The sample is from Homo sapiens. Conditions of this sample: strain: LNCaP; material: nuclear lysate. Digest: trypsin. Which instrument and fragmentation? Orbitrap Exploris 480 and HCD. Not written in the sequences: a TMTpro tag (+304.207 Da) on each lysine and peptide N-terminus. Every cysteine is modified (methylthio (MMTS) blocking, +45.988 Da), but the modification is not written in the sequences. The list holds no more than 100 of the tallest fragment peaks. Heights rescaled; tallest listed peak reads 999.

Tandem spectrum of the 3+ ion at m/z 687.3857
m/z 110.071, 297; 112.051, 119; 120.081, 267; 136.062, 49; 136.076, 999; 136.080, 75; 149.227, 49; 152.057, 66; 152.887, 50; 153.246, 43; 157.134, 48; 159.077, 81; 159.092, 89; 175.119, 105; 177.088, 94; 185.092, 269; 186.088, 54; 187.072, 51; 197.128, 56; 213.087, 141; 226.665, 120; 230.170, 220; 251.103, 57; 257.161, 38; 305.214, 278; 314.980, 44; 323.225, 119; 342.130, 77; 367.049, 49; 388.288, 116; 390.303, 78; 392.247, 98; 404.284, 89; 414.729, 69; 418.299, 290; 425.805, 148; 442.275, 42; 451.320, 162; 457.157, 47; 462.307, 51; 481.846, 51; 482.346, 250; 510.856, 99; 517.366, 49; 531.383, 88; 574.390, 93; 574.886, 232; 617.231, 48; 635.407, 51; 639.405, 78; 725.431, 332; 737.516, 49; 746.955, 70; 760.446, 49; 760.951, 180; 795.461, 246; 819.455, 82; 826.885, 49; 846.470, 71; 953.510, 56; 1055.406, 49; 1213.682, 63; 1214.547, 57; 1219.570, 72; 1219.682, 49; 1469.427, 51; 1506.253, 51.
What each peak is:
177.088 → y2 +AS
737.516 → b1 +K
425.805 → b2^2 +I
482.346 → b3^2 +L
510.856 → b4^2 +G
574.886 → b5^2 +Q
639.405 → b6^2 +E
725.431 → b8^2 +GD
760.951 → b9^2 +A
159.077 → y2-H2O
795.461 → b10-H2O^2
136.076 → imm. Y
305.214 → whole tag
Suggested sequence: KILGQEGDASYLAS
Posterior probability: 99%
Modified residues: only the fixed ones | Molecular formula: C79[13C]14H152N18[15N]4O29 | Monoisotopic mass: 2059.1447 Da | Mass error: -4.6 ppm | Bonds covered: 9 of 13 | Protein: Interleukin enhancer-binding factor 2 (ILF2, Q12905) | Location: 328-341 | Protein's organism: Homo sapiens | Observed mass: 2059.135 Da | Cleavage: one end was not made by the enzyme | Residues the ladder does not order: G7-D8, S10-L12, A13-S14